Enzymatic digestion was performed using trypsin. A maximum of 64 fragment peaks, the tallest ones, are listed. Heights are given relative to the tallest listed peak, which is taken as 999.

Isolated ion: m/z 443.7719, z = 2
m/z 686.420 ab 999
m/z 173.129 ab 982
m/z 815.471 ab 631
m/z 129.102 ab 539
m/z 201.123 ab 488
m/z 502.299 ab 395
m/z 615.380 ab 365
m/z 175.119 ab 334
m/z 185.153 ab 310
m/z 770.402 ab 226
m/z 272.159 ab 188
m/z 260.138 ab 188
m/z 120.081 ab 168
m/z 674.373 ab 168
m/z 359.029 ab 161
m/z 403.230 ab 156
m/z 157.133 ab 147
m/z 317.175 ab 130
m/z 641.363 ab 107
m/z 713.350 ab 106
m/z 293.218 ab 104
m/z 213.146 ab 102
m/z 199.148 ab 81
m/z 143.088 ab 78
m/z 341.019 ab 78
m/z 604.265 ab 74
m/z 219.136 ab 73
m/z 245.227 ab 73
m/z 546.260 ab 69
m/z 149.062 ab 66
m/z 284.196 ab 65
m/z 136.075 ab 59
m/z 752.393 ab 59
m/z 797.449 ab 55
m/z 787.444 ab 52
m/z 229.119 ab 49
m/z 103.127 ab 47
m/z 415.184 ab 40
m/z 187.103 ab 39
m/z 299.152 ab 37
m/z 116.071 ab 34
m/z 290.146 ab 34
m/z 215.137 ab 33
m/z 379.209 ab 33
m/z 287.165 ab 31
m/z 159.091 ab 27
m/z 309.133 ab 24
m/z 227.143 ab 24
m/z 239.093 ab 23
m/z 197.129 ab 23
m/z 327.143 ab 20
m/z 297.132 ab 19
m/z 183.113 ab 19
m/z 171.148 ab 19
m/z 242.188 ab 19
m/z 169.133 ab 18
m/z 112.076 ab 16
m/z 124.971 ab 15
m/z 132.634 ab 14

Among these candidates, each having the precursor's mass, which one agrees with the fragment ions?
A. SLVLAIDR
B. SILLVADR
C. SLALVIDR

Candidate C: SLALVIDR.

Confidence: 0.99
Interpreted peaks: 173.129 = a2, 175.119 = y1, 183.113 = b2-H2O, 201.123 = b2, 229.119 = internal ID, 272.159 = b3, 284.196 = internal ALV, 290.146 = y2, 403.230 = y3, 502.299 = y4, 615.380 = y5, 686.420 = y6